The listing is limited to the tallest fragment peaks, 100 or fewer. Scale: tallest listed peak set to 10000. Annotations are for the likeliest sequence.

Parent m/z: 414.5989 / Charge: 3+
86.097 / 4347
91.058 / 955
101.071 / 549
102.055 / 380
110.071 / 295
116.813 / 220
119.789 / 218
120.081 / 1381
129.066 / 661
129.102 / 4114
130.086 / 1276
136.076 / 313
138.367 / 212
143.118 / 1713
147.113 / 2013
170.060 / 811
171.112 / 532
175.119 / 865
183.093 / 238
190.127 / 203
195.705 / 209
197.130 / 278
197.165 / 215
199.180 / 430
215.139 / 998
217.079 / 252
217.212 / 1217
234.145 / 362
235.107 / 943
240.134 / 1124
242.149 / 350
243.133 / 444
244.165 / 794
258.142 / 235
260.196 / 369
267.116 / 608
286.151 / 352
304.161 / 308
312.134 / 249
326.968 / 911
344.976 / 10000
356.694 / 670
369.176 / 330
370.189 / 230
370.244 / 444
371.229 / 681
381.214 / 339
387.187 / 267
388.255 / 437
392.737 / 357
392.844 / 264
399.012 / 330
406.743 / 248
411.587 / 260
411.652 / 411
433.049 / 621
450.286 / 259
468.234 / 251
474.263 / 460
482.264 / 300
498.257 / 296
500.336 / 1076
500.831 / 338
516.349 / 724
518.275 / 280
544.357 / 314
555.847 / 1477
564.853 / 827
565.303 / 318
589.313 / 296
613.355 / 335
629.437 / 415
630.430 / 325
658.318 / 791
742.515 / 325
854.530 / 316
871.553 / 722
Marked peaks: y1 147.113; y2 260.196; y3 388.255; y4 516.349; y5 629.437; y6 742.515; y7 871.553; y8(2+) 500.336; y9(2+) 564.853; b2 243.133; b3 371.229; b5 613.355; b7 854.530; y1-H2O 129.102; y1-NH3 130.086; y3-H2O 370.244; y9-H2O(2+) 555.847; b4-H2O 482.264; a2 215.139; internal EKE-H2O 369.176; internal EKE 387.187; imm(L/I) 86.097; imm(Q) 101.071; imm(E) 102.055
Candidate: LEKELLKQIK
Match probability: 99%
Could also be: none found
Mods: none; Molecular formula: C57H104N14O16; Monoisotopic mass: 1240.7755 Da; Matched intensity: 40%; Protein: Eukaryotic translation initiation factor 4 gamma 2 (Eif4g2, Q62448); Residues: 732-741; Precursor neutral mass: 1240.775 Da; Order taken from the database: none

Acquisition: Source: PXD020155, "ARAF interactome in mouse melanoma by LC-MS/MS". organism=Mus musculus. Sample conditions: strain: NRAS-mutated mouse melanoma cells; material: cultured melanoma cells; medium: HAM F-12 with 10% fetal bovine serum; extract: anti-ARAF immunoprecipitation, on-bead tryptic digest. Protein cleavage by trypsin. Acquired on Q Exactive HF-X with HCD.